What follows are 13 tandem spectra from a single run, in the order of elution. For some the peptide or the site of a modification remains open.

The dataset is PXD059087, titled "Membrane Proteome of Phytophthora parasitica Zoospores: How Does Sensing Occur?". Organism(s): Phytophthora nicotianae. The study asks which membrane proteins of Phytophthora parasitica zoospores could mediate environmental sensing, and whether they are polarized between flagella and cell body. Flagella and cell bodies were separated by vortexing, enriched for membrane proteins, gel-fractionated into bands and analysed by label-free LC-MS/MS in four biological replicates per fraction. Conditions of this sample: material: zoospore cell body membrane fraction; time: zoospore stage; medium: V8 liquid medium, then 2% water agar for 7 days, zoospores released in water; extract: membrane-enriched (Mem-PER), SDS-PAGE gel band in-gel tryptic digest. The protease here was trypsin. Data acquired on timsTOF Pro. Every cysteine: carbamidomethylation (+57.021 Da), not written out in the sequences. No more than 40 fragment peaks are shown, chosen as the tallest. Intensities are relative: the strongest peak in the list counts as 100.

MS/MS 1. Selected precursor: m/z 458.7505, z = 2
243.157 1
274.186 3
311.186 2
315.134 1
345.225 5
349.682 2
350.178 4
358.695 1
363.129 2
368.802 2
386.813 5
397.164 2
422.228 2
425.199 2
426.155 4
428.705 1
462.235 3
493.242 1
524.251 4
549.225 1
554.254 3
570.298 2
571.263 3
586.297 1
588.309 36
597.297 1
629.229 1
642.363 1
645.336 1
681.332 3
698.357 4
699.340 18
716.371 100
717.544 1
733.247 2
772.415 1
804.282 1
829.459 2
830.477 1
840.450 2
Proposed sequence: SIQQDAVR - 0.85
Fragment matches:
243.157 1 n/a
274.186 3 y2
311.186 2 n/a
315.134 1 n/a
345.225 5 y3
349.682 2 y6-H2O++
350.178 4 y6-NH3++
358.695 1 y6++
363.129 2 n/a
368.802 2 n/a
386.813 5 n/a
397.164 2 n/a
422.228 2 n/a
425.199 2 n/a
426.155 4 n/a
428.705 1 n/a
462.235 3 n/a
493.242 1 n/a
524.251 4 n/a
549.225 1 n/a
554.254 3 b5-H2O
570.298 2 y5-H2O
571.263 3 n/a
586.297 1 n/a
588.309 36 y5
597.297 1 n/a
629.229 1 n/a
642.363 1 n/a
645.336 1 n/a
681.332 3 n/a
698.357 4 y6-H2O
699.340 18 y6-NH3
716.371 100 y6
717.544 1 n/a
733.247 2 n/a
772.415 1 n/a
804.282 1 n/a
829.459 2 y7
830.477 1 n/a
840.450 2 n/a

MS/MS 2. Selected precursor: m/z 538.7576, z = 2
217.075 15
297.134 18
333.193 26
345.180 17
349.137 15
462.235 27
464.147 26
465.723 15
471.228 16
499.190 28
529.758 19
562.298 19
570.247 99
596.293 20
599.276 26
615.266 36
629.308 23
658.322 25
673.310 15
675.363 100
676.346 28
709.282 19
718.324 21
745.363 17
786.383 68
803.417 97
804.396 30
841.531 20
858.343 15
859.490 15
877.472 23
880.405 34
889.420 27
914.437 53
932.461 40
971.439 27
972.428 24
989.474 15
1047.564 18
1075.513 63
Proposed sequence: SGEQNVEWK - 0.80
Fragment matches:
217.075 15 n/a
297.134 18 n/a
333.193 26 y2
345.180 17 n/a
349.137 15 n/a
462.235 27 y3
464.147 26 n/a
465.723 15 n/a
471.228 16 n/a
499.190 28 n/a
529.758 19 precursor-H2O++
562.298 19 n/a
570.247 99 n/a
596.293 20 n/a
599.276 26 n/a
615.266 36 b6
629.308 23 n/a
658.322 25 y5-NH3
673.310 15 n/a
675.363 100 n/a
676.346 28 n/a
709.282 19 n/a
718.324 21 n/a
745.363 17 n/a
786.383 68 y6-NH3
803.417 97 y6
804.396 30 n/a
841.531 20 n/a
858.343 15 n/a
859.490 15 n/a
877.472 23 n/a
880.405 34 n/a
889.420 27 n/a
914.437 53 y7-H2O
932.461 40 y7
971.439 27 y8-H2O
972.428 24 y8-NH3
989.474 15 y8
1047.564 18 n/a
1075.513 63 n/a

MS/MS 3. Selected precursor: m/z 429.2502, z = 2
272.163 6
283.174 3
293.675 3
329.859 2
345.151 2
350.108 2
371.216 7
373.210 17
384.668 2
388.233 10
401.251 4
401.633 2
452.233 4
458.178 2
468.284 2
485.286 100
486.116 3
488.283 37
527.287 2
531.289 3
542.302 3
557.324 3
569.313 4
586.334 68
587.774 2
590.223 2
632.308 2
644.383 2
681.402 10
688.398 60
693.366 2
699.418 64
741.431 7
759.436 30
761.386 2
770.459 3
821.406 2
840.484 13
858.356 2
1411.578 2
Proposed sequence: SALTPGGVR - 0.95
Fragment matches:
272.163 6 b3
283.174 3 n/a
293.675 3 y6++
329.859 2 n/a
345.151 2 n/a
350.108 2 n/a
371.216 7 n/a
373.210 17 b4
384.668 2 n/a
388.233 10 y4
401.251 4 n/a
401.633 2 n/a
452.233 4 n/a
458.178 2 n/a
468.284 2 n/a
485.286 100 y5
486.116 3 n/a
488.283 37 n/a
527.287 2 b6
531.289 3 n/a
542.302 3 n/a
557.324 3 n/a
569.313 4 y6-NH3
586.334 68 y6
587.774 2 n/a
590.223 2 n/a
632.308 2 n/a
644.383 2 n/a
681.402 10 y7-H2O
688.398 60 n/a
693.366 2 n/a
699.418 64 y7
741.431 7 n/a
759.436 30 n/a
761.386 2 n/a
770.459 3 y8
821.406 2 n/a
840.484 13 n/a
858.356 2 n/a
1411.578 2 n/a

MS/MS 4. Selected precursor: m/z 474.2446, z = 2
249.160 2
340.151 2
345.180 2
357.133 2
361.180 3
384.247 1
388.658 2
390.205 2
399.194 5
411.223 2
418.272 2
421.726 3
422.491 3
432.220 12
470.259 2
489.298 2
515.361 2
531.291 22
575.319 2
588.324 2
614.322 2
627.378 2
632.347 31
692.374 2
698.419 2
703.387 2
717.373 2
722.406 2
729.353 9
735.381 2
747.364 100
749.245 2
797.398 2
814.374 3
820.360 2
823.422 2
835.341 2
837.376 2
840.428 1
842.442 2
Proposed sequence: SLDTVAADR - 0.95
Fragment matches:
249.160 2 n/a
340.151 2 n/a
345.180 2 n/a
357.133 2 n/a
361.180 3 y3
384.247 1 n/a
388.658 2 n/a
390.205 2 n/a
399.194 5 b4-H2O
411.223 2 n/a
418.272 2 n/a
421.726 3 y8-H2O++
422.491 3 n/a
432.220 12 y4
470.259 2 n/a
489.298 2 n/a
515.361 2 n/a
531.291 22 y5
575.319 2 n/a
588.324 2 n/a
614.322 2 y6-H2O
627.378 2 n/a
632.347 31 y6
692.374 2 n/a
698.419 2 n/a
703.387 2 n/a
717.373 2 n/a
722.406 2 n/a
729.353 9 y7-H2O
735.381 2 n/a
747.364 100 y7
749.245 2 n/a
797.398 2 n/a
814.374 3 n/a
820.360 2 n/a
823.422 2 n/a
835.341 2 n/a
837.376 2 n/a
840.428 1 n/a
842.442 2 y8-H2O

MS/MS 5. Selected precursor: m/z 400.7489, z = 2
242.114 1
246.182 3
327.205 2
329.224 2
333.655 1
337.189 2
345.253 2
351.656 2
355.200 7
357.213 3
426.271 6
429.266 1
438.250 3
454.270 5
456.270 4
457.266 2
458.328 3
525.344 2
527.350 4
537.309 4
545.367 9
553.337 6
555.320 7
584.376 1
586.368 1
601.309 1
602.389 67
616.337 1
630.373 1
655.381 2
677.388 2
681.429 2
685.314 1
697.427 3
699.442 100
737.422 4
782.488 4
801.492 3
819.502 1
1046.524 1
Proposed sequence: TPGSLVVK - 0.98
Fragment matches:
242.114 1 int. PGS
246.182 3 y2
327.205 2 n/a
329.224 2 n/a
333.655 1 n/a
337.189 2 n/a
345.253 2 y3
351.656 2 n/a
355.200 7 int. PGSL
357.213 3 int. GSLV
426.271 6 n/a
429.266 1 n/a
438.250 3 n/a
454.270 5 int. PGSLV
456.270 4 n/a
457.266 2 n/a
458.328 3 n/a
525.344 2 n/a
527.350 4 n/a
537.309 4 b6-H2O
545.367 9 y5
553.337 6 int. PGSLVV
555.320 7 b6
584.376 1 y6-H2O
586.368 1 n/a
601.309 1 n/a
602.389 67 y6
616.337 1 n/a
630.373 1 n/a
655.381 2 n/a
677.388 2 n/a
681.429 2 y7-H2O
685.314 1 n/a
697.427 3 n/a
699.442 100 y7
737.422 4 n/a
782.488 4 n/a
801.492 3 n/a
819.502 1 n/a
1046.524 1 n/a

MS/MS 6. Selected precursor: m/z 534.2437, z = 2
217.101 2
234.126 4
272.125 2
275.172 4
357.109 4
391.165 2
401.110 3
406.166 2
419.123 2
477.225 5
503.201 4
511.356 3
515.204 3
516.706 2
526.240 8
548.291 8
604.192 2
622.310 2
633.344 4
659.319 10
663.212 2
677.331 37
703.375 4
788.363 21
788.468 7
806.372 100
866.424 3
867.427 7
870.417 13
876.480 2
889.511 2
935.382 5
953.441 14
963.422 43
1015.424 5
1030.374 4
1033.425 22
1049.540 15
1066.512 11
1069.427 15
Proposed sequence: NFEECIQK - 0.95
Fragment matches:
217.101 2 n/a
234.126 4 a2
272.125 2 n/a
275.172 4 y2
357.109 4 n/a
391.165 2 b3
401.110 3 n/a
406.166 2 n/a
419.123 2 int. EEC
477.225 5 y7++
503.201 4 n/a
511.356 3 n/a
515.204 3 n/a
516.706 2 n/a
526.240 8 n/a
548.291 8 y4
604.192 2 n/a
622.310 2 n/a
633.344 4 n/a
659.319 10 y5-H2O
663.212 2 b5-NH3
677.331 37 y5
703.375 4 n/a
788.363 21 y6-H2O
788.468 7 n/a
806.372 100 y6
866.424 3 n/a
867.427 7 n/a
870.417 13 n/a
876.480 2 n/a
889.511 2 n/a
935.382 5 n/a
953.441 14 y7
963.422 43 n/a
1015.424 5 n/a
1030.374 4 n/a
1033.425 22 n/a
1049.540 15 n/a
1066.512 11 n/a
1069.427 15 n/a

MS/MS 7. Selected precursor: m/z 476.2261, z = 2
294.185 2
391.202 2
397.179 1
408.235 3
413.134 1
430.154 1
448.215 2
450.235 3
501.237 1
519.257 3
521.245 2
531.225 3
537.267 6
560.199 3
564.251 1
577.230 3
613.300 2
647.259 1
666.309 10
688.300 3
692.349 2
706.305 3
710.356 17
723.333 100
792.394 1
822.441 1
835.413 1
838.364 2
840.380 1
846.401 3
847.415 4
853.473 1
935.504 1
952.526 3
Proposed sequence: DLGEENFK - 0.85
Fragment matches:
294.185 2 y2
391.202 2 y3-NH3
397.179 1 b4-H2O
408.235 3 n/a
413.134 1 n/a
430.154 1 int. GEEN
448.215 2 n/a
450.235 3 n/a
501.237 1 n/a
519.257 3 y4-H2O
521.245 2 n/a
531.225 3 n/a
537.267 6 y4
560.199 3 n/a
564.251 1 n/a
577.230 3 n/a
613.300 2 n/a
647.259 1 n/a
666.309 10 y5
688.300 3 n/a
692.349 2 n/a
706.305 3 y6-NH3
710.356 17 n/a
723.333 100 y6
792.394 1 n/a
822.441 1 n/a
835.413 1 n/a
838.364 2 n/a
840.380 1 n/a
846.401 3 n/a
847.415 4 n/a
853.473 1 n/a
935.504 1 n/a
952.526 3 n/a

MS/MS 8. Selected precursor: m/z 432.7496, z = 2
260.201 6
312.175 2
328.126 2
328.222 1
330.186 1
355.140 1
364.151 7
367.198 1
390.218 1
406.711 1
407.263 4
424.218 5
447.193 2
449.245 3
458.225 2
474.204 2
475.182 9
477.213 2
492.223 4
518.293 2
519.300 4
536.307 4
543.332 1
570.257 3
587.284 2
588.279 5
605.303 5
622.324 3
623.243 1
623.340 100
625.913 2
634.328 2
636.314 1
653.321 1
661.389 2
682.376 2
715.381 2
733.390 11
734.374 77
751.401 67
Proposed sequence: LQSEFLK - 0.85
Fragment matches:
260.201 6 y2
312.175 2 y5++
328.126 2 n/a
328.222 1 n/a
330.186 1 n/a
355.140 1 n/a
364.151 7 int. SEF
367.198 1 y6-H2O++
390.218 1 n/a
406.711 1 n/a
407.263 4 y3
424.218 5 n/a
447.193 2 n/a
449.245 3 n/a
458.225 2 b4
474.204 2 n/a
475.182 9 n/a
477.213 2 n/a
492.223 4 n/a
518.293 2 y4-H2O
519.300 4 n/a
536.307 4 y4
543.332 1 n/a
570.257 3 n/a
587.284 2 b5-H2O
588.279 5 n/a
605.303 5 b5
622.324 3 n/a
623.243 1 n/a
623.340 100 y5
625.913 2 n/a
634.328 2 n/a
636.314 1 n/a
653.321 1 n/a
661.389 2 n/a
682.376 2 n/a
715.381 2 n/a
733.390 11 y6-H2O
734.374 77 y6-NH3
751.401 67 y6

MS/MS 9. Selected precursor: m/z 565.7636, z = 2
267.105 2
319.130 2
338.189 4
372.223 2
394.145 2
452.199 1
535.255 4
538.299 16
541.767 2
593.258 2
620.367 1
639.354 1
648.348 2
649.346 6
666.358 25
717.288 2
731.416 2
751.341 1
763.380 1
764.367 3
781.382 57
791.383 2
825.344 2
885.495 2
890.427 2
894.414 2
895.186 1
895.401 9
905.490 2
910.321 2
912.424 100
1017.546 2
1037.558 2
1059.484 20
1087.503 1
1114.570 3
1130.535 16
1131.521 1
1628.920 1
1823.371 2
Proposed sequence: AFMDQSLYR - 0.90
Fragment matches:
267.105 2 n/a
319.130 2 n/a
338.189 4 n/a
372.223 2 n/a
394.145 2 int. FMD
452.199 1 n/a
535.255 4 n/a
538.299 16 y4
541.767 2 n/a
593.258 2 n/a
620.367 1 n/a
639.354 1 n/a
648.348 2 y5-H2O
649.346 6 n/a
666.358 25 y5
717.288 2 n/a
731.416 2 n/a
751.341 1 n/a
763.380 1 y6-H2O
764.367 3 y6-NH3
781.382 57 y6
791.383 2 n/a
825.344 2 n/a
885.495 2 n/a
890.427 2 n/a
894.414 2 y7-H2O
895.186 1 n/a
895.401 9 y7-NH3
905.490 2 n/a
910.321 2 n/a
912.424 100 y7
1017.546 2 n/a
1037.558 2 n/a
1059.484 20 y8
1087.503 1 n/a
1114.570 3 n/a
1130.535 16 precursor
1131.521 1 n/a
1628.920 1 n/a
1823.371 2 n/a

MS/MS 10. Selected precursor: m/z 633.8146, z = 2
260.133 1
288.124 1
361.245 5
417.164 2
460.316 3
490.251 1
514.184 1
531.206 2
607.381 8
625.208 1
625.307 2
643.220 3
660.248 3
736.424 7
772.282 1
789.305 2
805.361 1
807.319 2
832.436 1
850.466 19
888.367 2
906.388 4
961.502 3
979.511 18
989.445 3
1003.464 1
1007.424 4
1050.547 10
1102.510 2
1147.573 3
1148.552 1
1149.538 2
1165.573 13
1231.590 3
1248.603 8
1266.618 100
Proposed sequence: no confident match

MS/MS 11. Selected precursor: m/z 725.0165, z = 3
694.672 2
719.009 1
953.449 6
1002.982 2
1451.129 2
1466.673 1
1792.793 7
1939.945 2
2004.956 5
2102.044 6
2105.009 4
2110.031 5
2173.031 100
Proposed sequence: unassigned

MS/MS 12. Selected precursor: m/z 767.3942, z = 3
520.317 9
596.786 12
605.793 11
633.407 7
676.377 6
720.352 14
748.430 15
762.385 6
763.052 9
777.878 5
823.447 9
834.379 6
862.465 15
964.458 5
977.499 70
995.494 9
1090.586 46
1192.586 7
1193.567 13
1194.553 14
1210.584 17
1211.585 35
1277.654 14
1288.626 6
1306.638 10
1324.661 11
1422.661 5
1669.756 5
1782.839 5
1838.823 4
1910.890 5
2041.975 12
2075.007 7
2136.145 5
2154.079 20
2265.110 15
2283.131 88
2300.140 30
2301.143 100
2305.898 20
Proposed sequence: no confident match
Some peaks fit a peptide that may have been co-isolated: IITHPNFNGNTLDNDIM[Oxidation]LIK, 3+, precursor 767.06. Ions: y4 520.317, b6 676.377, y6 748.430, b7 823.447, y7 862.465, y8 977.499, y9 1090.586

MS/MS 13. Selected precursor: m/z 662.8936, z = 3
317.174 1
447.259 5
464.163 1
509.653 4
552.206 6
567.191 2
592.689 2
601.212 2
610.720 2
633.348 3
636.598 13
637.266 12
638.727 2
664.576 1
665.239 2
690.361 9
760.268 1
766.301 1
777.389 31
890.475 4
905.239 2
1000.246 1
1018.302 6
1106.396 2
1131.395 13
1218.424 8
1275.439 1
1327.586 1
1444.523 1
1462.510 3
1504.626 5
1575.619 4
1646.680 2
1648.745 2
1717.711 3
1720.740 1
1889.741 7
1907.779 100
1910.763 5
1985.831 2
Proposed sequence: none found